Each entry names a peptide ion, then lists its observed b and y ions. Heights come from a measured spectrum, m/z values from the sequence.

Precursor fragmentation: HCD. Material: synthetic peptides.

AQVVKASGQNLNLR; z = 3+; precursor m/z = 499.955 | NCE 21
649.881 = 100 "y12^2"
600.346 = 34 "y11^2"
200.103 = 30 "b2"
550.812 = 8 "y10^2"
629.373 = 7 "y5"
299.171 = 6 "b3"
402.246 = 6 "y3"
515.330 = 4 "y4"
972.522 = 3 "y9"
492.267 = 3 "b10^2"
869.484 = 2 "b9"
901.485 = 2 "y8"
814.453 = 2 "y7"
983.527 = 1 "b10"
435.246 = 1 "b9^2"
713.910 = 1 "y13^2"
548.809 = 1 "b11^2"
315.190 = 1 "y5^2"
741.425 = 1 "b8"
288.203 = 1 "y2"
398.240 = 1 "b4"
175.119 = 1 "y1"
684.404 = 1 "b7"
757.432 = 1 "y6"
379.219 = 1 "y6^2"
342.706 = 1 "b7^2"

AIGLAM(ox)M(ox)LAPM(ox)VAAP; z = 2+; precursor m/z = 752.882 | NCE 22
904.463 = 100 "b9"
116.071 = 38 "y1"
1001.516 = 30 "b10"
187.108 = 30 "y2"
1318.657 = 17 "b13"
1148.551 = 17 "b11"
1389.694 = 17 "b14"
504.249 = 15 "y5"
601.301 = 11 "y6"
833.426 = 9 "b8"
1247.620 = 6 "b12"
242.150 = 6 "b3"

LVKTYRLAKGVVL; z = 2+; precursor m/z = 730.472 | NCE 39
1247.783 = 100 "y11"
1119.688 = 98 "y10"
565.856 = 90 "b10^2"
231.170 = 82 "y2"
132.102 = 70 "y1"
1073.683 = 54 "b9"
1130.704 = 53 "b10"
1018.641 = 49 "y9"
615.390 = 49 "b11^2"
213.160 = 38 "b2"
761.467 = 38 "b6"
945.588 = 30 "b8"
1346.852 = 29 "y12"
515.355 = 25 "y5"

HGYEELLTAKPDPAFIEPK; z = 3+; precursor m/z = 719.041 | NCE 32
244.166 = 100 "y2"
1013.530 = 74 "y9"
801.451 = 66 "y7"
729.320 = 60 "b6"
842.404 = 42 "b7"
147.113 = 34 "y1"
616.236 = 31 "b5"
195.088 = 30 "b2"
677.836 = 27 "b12^2"
943.452 = 27 "b8"
373.208 = 15 "y3"
571.316 = 12 "y10^2"
956.478 = 11 "b17^2"
472.230 = 11 "b8^2"
835.415 = 11 "b15^2"
1141.625 = 10 "y10"
487.194 = 10 "b4"
916.477 = 9 "y8"
358.151 = 9 "b3"
1009.528 = 8 "y18^2"
187.108 = 7 "y3^2"
401.229 = 7 "y7^2"
458.742 = 6 "y8^2"
486.292 = 5 "y4"
421.706 = 5 "b7^2"

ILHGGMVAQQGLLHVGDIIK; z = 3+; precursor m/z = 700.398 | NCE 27
868.480 = 100 "y17^2"
364.234 = 62 "b3"
863.956 = 47 "b17^2"
781.457 = 43 "y7"
937.009 = 40 "y18^2"
147.113 = 29 "y1"
920.499 = 25 "b18^2"
894.541 = 24 "y8"
839.969 = 24 "y16^2"
546.785 = 23 "b11^2"
1064.646 = 23 "y10"
545.329 = 22 "y5"
373.281 = 20 "y3"
644.398 = 20 "y6"
391.232 = 19 "y7^2"
977.041 = 18 "b19^2"
728.398 = 17 "b14^2"
708.386 = 16 "b7"
779.423 = 15 "b8"
696.404 = 13 "y13^2"
1092.562 = 13 "b11"
260.197 = 12 "y2"
907.482 = 12 "b9"
421.256 = 11 "b4"
745.938 = 11 "y14^2"
227.175 = 10 "b2"
532.827 = 10 "y10^2"
609.318 = 9 "b6"
454.245 = 9 "b9^2"
447.774 = 8 "y8^2"
777.932 = 8 "b15^2"
603.327 = 8 "b12^2"
1205.646 = 7 "b12"
518.274 = 6 "b10^2"
1192.705 = 6 "y11"
811.458 = 6 "y15^2"
1007.625 = 6 "y9"
504.316 = 5 "y9^2"
660.885 = 5 "y12^2"
1318.730 = 5 "b13"
1391.801 = 5 "y13"
596.856 = 5 "y11^2"
1035.540 = 4 "b10"
659.869 = 4 "b13^2"
478.277 = 3 "b5"
390.215 = 3 "b8^2"
1320.763 = 3 "y12"
806.443 = 2 "b16^2"
488.308 = 2 "y4"